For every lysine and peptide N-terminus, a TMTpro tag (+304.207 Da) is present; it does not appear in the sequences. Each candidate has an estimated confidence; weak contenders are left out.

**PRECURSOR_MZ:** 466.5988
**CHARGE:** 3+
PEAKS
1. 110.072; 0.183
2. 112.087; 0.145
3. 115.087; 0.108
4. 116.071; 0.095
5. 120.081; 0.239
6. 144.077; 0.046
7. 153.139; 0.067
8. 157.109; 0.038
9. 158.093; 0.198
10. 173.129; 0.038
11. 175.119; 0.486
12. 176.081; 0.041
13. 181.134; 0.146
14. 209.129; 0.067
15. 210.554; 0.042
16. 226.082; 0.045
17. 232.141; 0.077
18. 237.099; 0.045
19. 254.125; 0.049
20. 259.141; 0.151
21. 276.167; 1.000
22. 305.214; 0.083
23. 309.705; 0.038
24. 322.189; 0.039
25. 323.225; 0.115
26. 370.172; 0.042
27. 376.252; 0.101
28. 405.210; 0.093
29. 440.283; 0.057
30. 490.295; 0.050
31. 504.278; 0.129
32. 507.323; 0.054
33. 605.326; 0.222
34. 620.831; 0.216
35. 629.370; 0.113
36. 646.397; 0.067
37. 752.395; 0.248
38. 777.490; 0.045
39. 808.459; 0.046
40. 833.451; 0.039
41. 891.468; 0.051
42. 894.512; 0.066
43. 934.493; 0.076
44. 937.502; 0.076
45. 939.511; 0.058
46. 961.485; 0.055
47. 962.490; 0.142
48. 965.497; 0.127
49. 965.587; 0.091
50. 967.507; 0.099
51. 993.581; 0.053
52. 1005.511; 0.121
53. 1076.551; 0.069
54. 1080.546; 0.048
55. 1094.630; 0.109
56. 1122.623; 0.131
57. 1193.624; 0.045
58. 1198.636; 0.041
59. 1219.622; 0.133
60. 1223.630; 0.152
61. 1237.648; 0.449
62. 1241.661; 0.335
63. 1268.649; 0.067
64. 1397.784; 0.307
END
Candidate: ANRFTVETR - secure, 99%
Modifications: only the fixed ones; Precursor error: -0.1 ppm; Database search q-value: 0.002; Organism: Homo sapiens
Identified fragments: 112.087 -> imm(R-NH3); 120.081 -> imm(F); 157.109 -> y1-H2O; 158.093 -> y1-NH3; 175.119 -> y1; 259.141 -> y2-NH3; 276.167 -> y2; 305.214 -> cleaved tag; 376.252 -> b1; 405.210 -> y3; 490.295 -> b2; 504.278 -> y4; 605.326 -> y5; 629.370 -> b3-NH3; 646.397 -> b3; 752.395 -> y6; 891.468 -> y7-NH3; 894.512 -> b5; 965.587 -> a6; 993.581 -> b6; 1005.511 -> y8-NH3; 1094.630 -> a7; 1122.623 -> b7; 1397.784 -> parent

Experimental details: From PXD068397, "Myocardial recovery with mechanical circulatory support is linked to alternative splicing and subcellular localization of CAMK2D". Source species: Homo sapiens. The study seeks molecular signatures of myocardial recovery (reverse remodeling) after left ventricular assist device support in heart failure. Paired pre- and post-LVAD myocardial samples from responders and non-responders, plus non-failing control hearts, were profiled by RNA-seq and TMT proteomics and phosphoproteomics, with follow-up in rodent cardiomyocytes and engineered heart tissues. Heart tissue reduced/alkylated (TCEP, chloroacetamide), SP3 Lys-C/trypsin digestion, TiO2 then Fe-NTA phosphopeptide enrichment, TMTpro labelling, high-pH reversed-phase fractionation into 12 fractions, nanoLC C18 on Q Exactive HF-X, DDA top15 HCD. Digestion: trypsin. For these measurements the instrument was Q Exactive HF-X. The peak lists were processed by MaxQuant, which moves fragments of known charge to their 1+ m/z.